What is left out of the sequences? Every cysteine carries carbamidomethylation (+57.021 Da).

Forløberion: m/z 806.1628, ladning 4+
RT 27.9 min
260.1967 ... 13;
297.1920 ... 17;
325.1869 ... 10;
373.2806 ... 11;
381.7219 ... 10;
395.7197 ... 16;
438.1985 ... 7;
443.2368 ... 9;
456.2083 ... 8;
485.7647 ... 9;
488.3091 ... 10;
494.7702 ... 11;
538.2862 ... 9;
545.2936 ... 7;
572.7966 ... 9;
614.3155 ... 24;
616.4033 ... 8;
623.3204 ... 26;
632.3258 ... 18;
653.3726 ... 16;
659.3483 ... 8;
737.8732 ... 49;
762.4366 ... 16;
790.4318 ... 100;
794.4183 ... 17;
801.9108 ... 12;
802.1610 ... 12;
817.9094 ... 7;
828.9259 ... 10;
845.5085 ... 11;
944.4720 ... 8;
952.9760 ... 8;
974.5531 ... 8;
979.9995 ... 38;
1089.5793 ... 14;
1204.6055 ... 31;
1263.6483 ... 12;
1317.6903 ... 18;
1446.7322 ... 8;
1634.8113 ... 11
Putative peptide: ATGGRPIHPTSSTPGGISTELDDETQKDLLK - near certain
Mods: none; Molecular formula: C136H225N39O51; Backbone bonds with an ion: 18 of 30; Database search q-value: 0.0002; Protein: F420-non-reducing hydrogenase subunit A (mvhA, Q50783); Taxon: Methanothermobacter thermautotrophicus; Neutral mass: 3220.622 Da
Annotated peaks:
260.1967 ... 13 y2;
297.1920 ... 17 ?;
325.1869 ... 10 int PGGI;
373.2806 ... 11 y3;
381.7219 ... 10 ?;
395.7197 ... 16 b8++;
438.1985 ... 7 ?;
443.2368 ... 9 b5;
456.2083 ... 8 ?;
485.7647 ... 9 b10-H2O++;
488.3091 ... 10 y4;
494.7702 ... 11 b10++;
538.2862 ... 9 b11++;
545.2936 ... 7 y9++;
572.7966 ... 9 b12-H2O++;
614.3155 ... 24 ?;
616.4033 ... 8 y5;
623.3204 ... 26 b13-H2O++;
632.3258 ... 18 b13++;
653.3726 ... 16 b7;
659.3483 ... 8 y11++;
737.8732 ... 49 b16++;
762.4366 ... 16 a8;
790.4318 ... 100 b8;
794.4183 ... 17 b17++;
801.9108 ... 12 precursor-NH3++++;
802.1610 ... 12 precursor-NH3++++ isotope;
817.9094 ... 7 y14++;
828.9259 ... 10 b18-H2O++;
845.5085 ... 11 y7;
944.4720 ... 8 b20-NH3++;
952.9760 ... 8 b20++;
974.5531 ... 8 y8;
979.9995 ... 38 y18++;
1089.5793 ... 14 y9;
1204.6055 ... 31 y10;
1263.6483 ... 12 b13;
1317.6903 ... 18 y11;
1446.7322 ... 8 y12;
1634.8113 ... 11 y14

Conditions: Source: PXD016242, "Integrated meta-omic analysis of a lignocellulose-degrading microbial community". The sample: organism: SEM1b microbial consortium (Ruminiclostridium thermocellum, Coprothermobacter proteolyticus, Methanothermobacter thermautotrophicus and others); material: cells from culture; medium: spruce cellulose medium; time: 23 h. Protein digestion was performed with trypsin. Fragmentation: HCD; instrument: Q Exactive.